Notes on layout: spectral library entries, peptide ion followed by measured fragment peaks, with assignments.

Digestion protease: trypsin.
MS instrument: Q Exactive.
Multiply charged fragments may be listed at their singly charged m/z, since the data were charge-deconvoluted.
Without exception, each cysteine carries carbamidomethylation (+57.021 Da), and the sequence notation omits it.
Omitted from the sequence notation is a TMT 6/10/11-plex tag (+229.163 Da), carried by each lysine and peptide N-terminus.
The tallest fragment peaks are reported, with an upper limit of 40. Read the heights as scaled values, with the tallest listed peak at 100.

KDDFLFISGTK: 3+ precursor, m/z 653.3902
120.081	33	imm(F)
136.076	16	?
158.092	6	?
175.119	31	?
183.149	7	?
188.160	6	?
227.102	9	?
230.170	72	cleaved tag
248.180	100	?
293.184	8	?
301.243	14	?
329.238	29	?
340.187	8	?
372.280	7	?
376.276	34	y1
400.275	78	?
419.243	8	?
468.781	6	?
485.365	9	?
513.359	58	?
530.386	12	?
534.344	13	y3
570.381	6	?
621.376	28	y4
641.418	40	?
645.338	22	?
685.498	8	?
702.454	12	b2
734.460	12	y5
754.501	8	?
817.481	90	b3
881.529	8	y6
964.549	26	b4
983.571	8	?
1049.639	30	a5
1077.634	33	b5
1078.571	20	?
1196.707	10	a6
1224.703	16	b6
1325.743	39	?
Conf.: very strong, 99%

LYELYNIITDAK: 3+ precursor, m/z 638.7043
120.081	22	?
136.076	66	imm(Y)
159.092	11	?
175.119	8	?
176.160	3	?
184.097	5	?
189.087	4	internal TD-CO
200.140	5	?
213.087	4	?
217.082	4	internal TD
230.170	41	cleaved tag
247.129	7	?
248.181	35	?
278.114	15	internal YN
315.259	7	a1
317.203	4	?
343.254	19	b1
376.276	41	y1
430.287	6	y2-NH3
447.313	55	y2
506.318	18	b2
558.347	23	?
576.356	21	?
607.366	11	a3
635.361	89	b3
641.419	5	?
645.378	4	y4-H2O
663.388	79	y4
686.367	3	?
705.415	8	?
720.450	11	a4
748.445	100	b4
776.472	26	y5
883.513	7	a5
911.508	47	b5
919.510	8	?
997.557	10	a6
1025.552	63	b6
1138.636	6	b7
1365.784	4	?
Conf.: very strong, 99%